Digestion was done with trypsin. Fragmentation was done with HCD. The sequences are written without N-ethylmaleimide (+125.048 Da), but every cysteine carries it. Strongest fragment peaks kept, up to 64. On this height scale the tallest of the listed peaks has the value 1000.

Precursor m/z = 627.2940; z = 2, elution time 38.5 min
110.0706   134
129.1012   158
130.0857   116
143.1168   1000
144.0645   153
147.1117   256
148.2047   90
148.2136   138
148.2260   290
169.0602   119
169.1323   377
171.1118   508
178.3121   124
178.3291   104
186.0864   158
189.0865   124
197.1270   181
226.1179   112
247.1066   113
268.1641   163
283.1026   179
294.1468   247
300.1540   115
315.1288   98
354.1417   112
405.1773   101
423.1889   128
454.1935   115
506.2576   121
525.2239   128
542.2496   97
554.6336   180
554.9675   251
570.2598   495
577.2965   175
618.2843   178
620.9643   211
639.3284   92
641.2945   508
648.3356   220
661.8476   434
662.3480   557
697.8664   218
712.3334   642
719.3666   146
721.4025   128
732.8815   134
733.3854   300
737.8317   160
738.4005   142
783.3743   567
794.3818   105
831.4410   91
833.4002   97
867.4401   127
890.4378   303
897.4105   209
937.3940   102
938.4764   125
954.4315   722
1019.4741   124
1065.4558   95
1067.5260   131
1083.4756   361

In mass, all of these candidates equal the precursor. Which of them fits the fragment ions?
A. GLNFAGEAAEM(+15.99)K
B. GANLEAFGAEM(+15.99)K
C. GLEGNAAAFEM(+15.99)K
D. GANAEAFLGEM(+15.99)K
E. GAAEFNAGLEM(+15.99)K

C fits best.

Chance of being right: 99%
Peak identities: 143.1168 [a2]; 954.4315 [y9]; 712.3334 [y6]; 783.3743 [y7]; 641.2945 [y5]; 171.1118 [b2]; 570.2598 [y4]; 1083.4756 [y10]; 890.4378 [y9-CH4SO]; 147.1117 [y1]; 294.1468 [y2]; 648.3356 [y6-CH4SO]; 897.4105 [y8]; 618.2843 [prec-H2O^2+]; 577.2965 [y5-CH4SO]; 186.0864 [int. NA]; 129.1012 [y1-H2O]; 719.3666 [y7-CH4SO]; 423.1889 [y3]; 525.2239 [b6-NH3]; 1019.4741 [y10-CH4SO]; 506.2576 [y4-CH4SO]; 130.0857 [y1-NH3]; 454.1935 [b5-NH3]; 300.1540 [b3]; 937.3940 [y9-NH3]; 405.1773 [y3-H2O]; 542.2496 [b6]; 1065.4558 [y10-H2O]